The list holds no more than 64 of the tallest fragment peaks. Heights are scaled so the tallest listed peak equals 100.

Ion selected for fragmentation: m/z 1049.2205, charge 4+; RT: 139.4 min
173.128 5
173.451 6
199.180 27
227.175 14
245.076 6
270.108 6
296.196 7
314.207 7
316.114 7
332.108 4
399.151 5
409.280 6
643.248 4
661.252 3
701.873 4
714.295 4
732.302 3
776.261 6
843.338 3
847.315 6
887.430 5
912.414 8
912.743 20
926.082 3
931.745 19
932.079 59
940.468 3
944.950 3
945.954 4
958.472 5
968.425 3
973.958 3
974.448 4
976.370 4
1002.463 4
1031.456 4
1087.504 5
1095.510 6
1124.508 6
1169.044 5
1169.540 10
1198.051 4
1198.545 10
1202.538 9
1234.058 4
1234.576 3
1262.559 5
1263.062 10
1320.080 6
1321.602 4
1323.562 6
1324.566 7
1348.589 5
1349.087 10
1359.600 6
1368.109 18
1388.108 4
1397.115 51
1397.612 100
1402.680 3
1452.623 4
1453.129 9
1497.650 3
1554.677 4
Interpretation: LISITDDEAEDAQPGDEFWDEDQDRWFFFQASGK[+58.0055]K [25%]; something else [75%]
Fragment assignments:
a2: 199.180
b2: 227.175
PGD internal: 270.108
b3-H2O: 296.196
b3: 314.207
DEA internal: 316.114
TDD internal: 332.108
PGDE internal: 399.151
b4-H2O: 409.280
PGDEFW internal: 732.302
b8: 887.430
y22^3: 931.745
y22^3+i: 932.079
b9-H2O: 940.468
b9: 958.472
y15^2: 973.958
y23^3: 974.448
y16^2: 1031.456
b10: 1087.504
y17^2: 1124.508
y18^2: 1198.051
y18^2+i: 1198.545
b11: 1202.538
y19^2: 1262.559
y19^2+i: 1263.062
y20^2: 1320.080
y21^2: 1348.589
y21^2+i: 1349.087
y22-H2O^2: 1388.108
y22^2: 1397.115
y22^2+i: 1397.612
y23-NH3^2: 1452.623
y23-NH3^2+i: 1453.129

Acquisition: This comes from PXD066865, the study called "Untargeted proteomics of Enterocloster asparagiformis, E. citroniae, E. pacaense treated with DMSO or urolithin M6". Conditions of this sample: material: cell lysate; treatment: vehicle (DMSO); time: 4 h. Proteolysis was carried out with trypsin. Spectrometer: Orbitrap Fusion.